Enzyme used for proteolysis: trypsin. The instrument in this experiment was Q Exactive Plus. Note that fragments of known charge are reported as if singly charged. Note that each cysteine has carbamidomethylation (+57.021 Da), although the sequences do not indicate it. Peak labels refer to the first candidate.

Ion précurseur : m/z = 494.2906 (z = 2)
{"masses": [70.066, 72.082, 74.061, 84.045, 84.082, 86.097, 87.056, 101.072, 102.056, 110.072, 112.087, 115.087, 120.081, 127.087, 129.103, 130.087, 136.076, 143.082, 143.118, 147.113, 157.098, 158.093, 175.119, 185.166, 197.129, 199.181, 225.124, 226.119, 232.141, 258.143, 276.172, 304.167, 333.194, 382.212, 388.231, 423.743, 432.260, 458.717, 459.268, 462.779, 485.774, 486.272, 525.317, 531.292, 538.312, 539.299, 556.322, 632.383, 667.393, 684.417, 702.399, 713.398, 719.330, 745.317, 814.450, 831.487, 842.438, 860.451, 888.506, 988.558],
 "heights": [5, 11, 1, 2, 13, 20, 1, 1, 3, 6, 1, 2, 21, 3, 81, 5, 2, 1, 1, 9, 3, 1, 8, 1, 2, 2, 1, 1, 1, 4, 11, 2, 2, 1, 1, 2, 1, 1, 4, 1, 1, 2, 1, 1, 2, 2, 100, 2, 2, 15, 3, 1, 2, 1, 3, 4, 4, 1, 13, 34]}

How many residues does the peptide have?
The peptide has 10 residues.

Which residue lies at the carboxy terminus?
It is arginine (R).

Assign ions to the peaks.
[(175.119, "y1+ +R"), (388.231, "y4+ +GGV"), (459.268, "y5+ +A"), (556.322, "y6+ +P"), (684.417, "y7+ +K"), (831.487, "y8+ +F"), (888.506, "y9+ +G"), (157.098, "b2+ +VG"), (304.167, "b3+ +F"), (432.260, "b4+ +K"), (158.093, "y1-NH3+"), (539.299, "y6-NH3+"), (667.393, "y7-NH3+"), (129.103, "a2+"), (276.172, "a3+"), (485.774, "parent-NH3++"), (226.119, "internal-PAG"), (333.194, "internal-GFK"), (382.212, "internal-PAGGV"), (70.066, "imm P"), (72.082, "imm V"), (84.082, "imm K-NH3"), (112.087, "imm R-NH3"), (120.081, "imm F"), (486.272, "parent-NH3++ iso1")]

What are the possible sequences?
VGFKPAGGVR
Confidence in the match: very high, 99%
Alternative assignments: n/a

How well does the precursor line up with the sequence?
Since the calculated m/z is 494.2904, the error works out to +0.5 ppm.

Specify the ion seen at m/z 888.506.
The signal at m/z 888.506 is annotated y9+: the last 9 residues (GFKPAGGVR), charge 1+.